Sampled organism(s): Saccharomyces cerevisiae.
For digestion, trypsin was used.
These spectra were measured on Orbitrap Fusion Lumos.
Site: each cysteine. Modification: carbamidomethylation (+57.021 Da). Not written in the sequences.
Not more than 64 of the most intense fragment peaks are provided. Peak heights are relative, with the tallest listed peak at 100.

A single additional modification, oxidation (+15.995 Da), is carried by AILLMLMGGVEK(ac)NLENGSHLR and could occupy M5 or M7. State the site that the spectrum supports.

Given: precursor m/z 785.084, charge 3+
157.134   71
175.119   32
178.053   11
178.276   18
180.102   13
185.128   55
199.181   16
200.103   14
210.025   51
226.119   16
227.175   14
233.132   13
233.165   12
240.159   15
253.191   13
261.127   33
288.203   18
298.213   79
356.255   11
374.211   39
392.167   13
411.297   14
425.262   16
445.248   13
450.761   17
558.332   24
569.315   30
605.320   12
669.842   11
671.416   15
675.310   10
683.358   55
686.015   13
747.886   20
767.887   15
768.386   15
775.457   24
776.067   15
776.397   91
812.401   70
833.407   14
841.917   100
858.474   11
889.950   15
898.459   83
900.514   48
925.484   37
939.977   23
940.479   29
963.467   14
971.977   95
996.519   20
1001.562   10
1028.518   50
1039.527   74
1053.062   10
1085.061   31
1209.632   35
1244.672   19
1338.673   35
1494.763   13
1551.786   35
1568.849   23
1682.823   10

The evidence from b5 at 558.332, y15++ at 841.917 and y16++ at 898.459 fits M5 and not M7. The site is M5, that is, AILLM(ox)LMGGVEK(ac)NLENGSHLR.

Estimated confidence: good, 90%
Assignments:
  157.134 a2
  175.119 y1
  185.128 b2
  199.181 internal-IL-CO
  227.175 internal-IL
  233.132 internal-LM(ox)-CO
  261.127 internal-LM(ox)
  288.203 y2
  298.213 b3
  374.211 internal-LLM(ox)
  392.167 internal-M(ox)LM
  411.297 b4
  425.262 y3
  558.332 b5
  569.315 y5
  605.320 y10++
  669.842 y11++
  671.416 b6
  683.358 y6
  686.015 y18+++
  747.886 y13++
  767.887 y14-NH3++
  768.386 y14-NH3++ isotope
  776.397 y14++
  812.401 y7
  833.407 y15-NH3++
  841.917 y15++
  889.950 y16-NH3++
  898.459 y16++
  925.484 y8
  939.977 y17-CH4SO++
  940.479 y17-CH4SO++ isotope
  963.467 y17-NH3++
  971.977 y17++
  996.519 y18-CH4SO++
  1028.518 y18++
  1039.527 y9
  1053.062 y19-CH4SO++
  1085.061 y19++
  1209.632 y10
  1338.673 y11
  1494.763 y13
  1551.786 y14
  1682.823 y15